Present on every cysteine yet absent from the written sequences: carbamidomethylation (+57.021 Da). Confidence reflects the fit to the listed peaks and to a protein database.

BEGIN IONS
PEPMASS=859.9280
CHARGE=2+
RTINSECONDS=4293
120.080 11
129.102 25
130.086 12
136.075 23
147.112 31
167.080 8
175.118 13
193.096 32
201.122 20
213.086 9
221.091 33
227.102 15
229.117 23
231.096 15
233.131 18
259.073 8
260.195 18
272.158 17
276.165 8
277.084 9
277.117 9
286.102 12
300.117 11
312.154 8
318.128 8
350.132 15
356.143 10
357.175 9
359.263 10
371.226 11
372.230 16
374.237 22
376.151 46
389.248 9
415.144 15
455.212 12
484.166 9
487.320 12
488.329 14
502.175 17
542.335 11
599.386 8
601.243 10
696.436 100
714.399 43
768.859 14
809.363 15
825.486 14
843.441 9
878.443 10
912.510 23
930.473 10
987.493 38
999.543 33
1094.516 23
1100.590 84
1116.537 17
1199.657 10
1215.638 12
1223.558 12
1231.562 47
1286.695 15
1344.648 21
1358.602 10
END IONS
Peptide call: SDTESVTSSEPPILTR, probability 0.99
PTMs: none
Chemical formula: C71H119N19O30
Bond coverage: 11 of 15
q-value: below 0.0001
From protein: MAP kinase-activating death domain protein (MADD, A0A671Y361)
Residues: 1210-1225
Neutral mass: 1717.841 Da
Residues the ladder does not order: S1-E4, P12-I13
Peak annotations: y1 at 175.12, y2 at 276.17, b3-H2O at 286.10, int TES-H2O at 300.12, int TES at 318.13, y3 at 389.25, b4-H2O at 415.14, b5-H2O at 502.18, y5 at 599.39, b6-H2O at 601.24, y6 at 696.44, y7 at 825.49, y8 at 912.51, y9 at 999.54, y10 at 1100.59, y11 at 1199.66, y12 at 1286.70
Further peaks fit a co-eluting peptide: VEM[Oxidation]IDEGSEPEEVIK, charge 2, m/z 860.40; its peaks: y1 at 147.11, b2 at 229.12, y2 at 260.20, y3 at 359.26, b3 at 376.15, y6 at 714.40, y7 at 843.44, y8 at 930.47, y9 at 987.49, y10 at 1116.54, y11 at 1231.56, y12 at 1344.65

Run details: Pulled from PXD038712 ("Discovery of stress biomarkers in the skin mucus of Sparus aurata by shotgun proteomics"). Sample: Sparus aurata. Sample details: material: skin mucus; treatment: hypoxia. Protein cleavage by trypsin. Instrument for these spectra: Q Exactive.